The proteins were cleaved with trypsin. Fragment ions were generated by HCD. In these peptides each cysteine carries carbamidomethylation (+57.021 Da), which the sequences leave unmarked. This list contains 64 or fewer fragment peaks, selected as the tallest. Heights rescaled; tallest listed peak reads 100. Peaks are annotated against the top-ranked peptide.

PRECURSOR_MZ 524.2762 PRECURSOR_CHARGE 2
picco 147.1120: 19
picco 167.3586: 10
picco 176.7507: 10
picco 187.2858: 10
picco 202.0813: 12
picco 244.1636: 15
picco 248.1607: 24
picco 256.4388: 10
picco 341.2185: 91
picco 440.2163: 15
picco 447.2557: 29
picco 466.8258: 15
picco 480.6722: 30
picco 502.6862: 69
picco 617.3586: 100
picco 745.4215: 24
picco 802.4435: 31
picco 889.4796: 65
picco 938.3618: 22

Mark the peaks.
m/z 147.11: y1+ +K
m/z 248.16: y2+ +T
m/z 447.26: y4+ +AQ
m/z 617.36: y6+ +GL
m/z 745.42: y8+ +GA
m/z 802.44: y9+ +G
m/z 889.48: y10+ +S
m/z 202.08: internal-SGG

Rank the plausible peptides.
ASSGGAGLAQTK (prob. 0.99)